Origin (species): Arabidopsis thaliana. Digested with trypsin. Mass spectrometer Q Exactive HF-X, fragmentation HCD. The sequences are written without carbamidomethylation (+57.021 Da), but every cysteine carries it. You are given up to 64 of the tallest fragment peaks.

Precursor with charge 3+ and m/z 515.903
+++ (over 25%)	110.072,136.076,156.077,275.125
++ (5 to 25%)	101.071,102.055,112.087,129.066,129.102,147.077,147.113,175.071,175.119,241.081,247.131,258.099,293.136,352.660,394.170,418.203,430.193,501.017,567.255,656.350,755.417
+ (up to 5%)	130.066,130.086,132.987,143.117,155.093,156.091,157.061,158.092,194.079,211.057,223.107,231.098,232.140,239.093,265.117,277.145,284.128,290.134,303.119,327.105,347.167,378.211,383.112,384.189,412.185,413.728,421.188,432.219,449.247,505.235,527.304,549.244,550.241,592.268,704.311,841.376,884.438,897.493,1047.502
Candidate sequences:
1. EEQDM(ox)AAVESHKR (prob. 99%)
Bonds covered: 6 of 12 | Precursor neutral mass: 1544.687 Da
Assignments:
| m/z | ion |
|---|---|
| 110.072 | immonium H |
| 175.119 | y1 |
| 102.055 | a1 |
| 755.417 | y6 |
| 656.350 | y5 |
| 241.081 | b2-H2O |
| 112.087 | immonium R-NH3 |
| 101.071 | immonium Q |
| 527.304 | y4 |
| 449.247 | y8 2+ |
| 158.092 | y1-NH3 |
| 378.211 | y6 2+ |
| 231.098 | a2 |
| 413.728 | y7 2+ |
| 897.493 | y8 |